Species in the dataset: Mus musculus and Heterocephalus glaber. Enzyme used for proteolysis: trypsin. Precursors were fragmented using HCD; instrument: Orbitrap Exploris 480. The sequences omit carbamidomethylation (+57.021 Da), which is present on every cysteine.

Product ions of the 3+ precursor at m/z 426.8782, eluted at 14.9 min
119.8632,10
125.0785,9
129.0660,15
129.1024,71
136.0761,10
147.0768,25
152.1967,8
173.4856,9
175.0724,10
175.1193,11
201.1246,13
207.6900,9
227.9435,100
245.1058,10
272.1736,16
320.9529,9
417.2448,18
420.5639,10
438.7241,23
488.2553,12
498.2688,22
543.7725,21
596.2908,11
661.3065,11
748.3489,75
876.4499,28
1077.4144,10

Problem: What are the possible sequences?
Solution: SSEVKSEDELR [very high, 99%]

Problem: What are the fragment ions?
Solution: y1 (175.1193), y3 (417.2448), y5 (661.3065), y6 (748.3489), y7 (876.4499), y7^2+ (438.7241), y8^2+ (488.2553), y10^2+ (596.2908), b2 (175.0724), y9-H2O^2+ (543.7725), a2 (147.0768)

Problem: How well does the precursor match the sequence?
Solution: Calculation gives m/z 426.8773, hence an error of +2.2 ppm.

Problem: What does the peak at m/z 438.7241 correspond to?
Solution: m/z 438.7241, ion y7^2+, the last 7 residues (KSEDELR), charge 2+.

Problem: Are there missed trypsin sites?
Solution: After K5; 1 in total.